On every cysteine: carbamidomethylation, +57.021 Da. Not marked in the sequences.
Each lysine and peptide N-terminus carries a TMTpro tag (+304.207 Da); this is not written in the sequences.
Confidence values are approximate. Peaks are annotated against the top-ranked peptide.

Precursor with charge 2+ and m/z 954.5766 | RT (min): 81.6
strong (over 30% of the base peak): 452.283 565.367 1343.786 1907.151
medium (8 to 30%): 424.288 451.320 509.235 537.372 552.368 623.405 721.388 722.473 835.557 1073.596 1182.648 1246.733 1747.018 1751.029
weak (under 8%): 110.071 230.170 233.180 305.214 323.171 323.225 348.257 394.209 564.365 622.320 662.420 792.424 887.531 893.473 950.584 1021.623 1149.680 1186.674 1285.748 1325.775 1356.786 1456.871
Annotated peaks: y1+ (451.320) | y2+ (552.368) | y3+ (623.405) | y4+ (722.473) | y5+ (835.557) | y6+ (950.584) | y7+ (1021.623) | y8+ (1149.680) | y9+ (1246.733) | y10+ (1343.786) | y11+ (1456.871) | b1+ (452.283) | b2+ (565.367) | b3+ (662.420) | b5+ (887.531) | b7+ (1073.596) | b8+ (1186.674) | b9+ (1285.748) | b10+ (1356.786) | y10-H2O+ (1325.775) | a1+ (424.288) | a2+ (537.372) | internal-PPQ (323.171) | internal-PPQA (394.209) | internal-PPQAD (509.235) | internal-PPQADI (622.320) | tag ion (305.214)
Top hit: FLPPQADIVATK
ID confidence: high
Competing matches: nothing close
Modifications: only the fixed ones
Molecular formula: C77[13C]14H148N16[15N]4O23
Precursor error: +0.5 ppm
Bond coverage: 11 of 11
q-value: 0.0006
Precursor neutral mass: 1907.139 Da
Specificity: one end was not made by the enzyme

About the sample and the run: Source organism: Rattus norvegicus. Sample details: material: hippocampus; time: aged (70 weeks old at start); tmt mix: ethanol gavage and water gavage rats; fraction: 13. Proteins were proteolysed with trypsin. The experiment used Q Exactive HF as its mass spectrometer.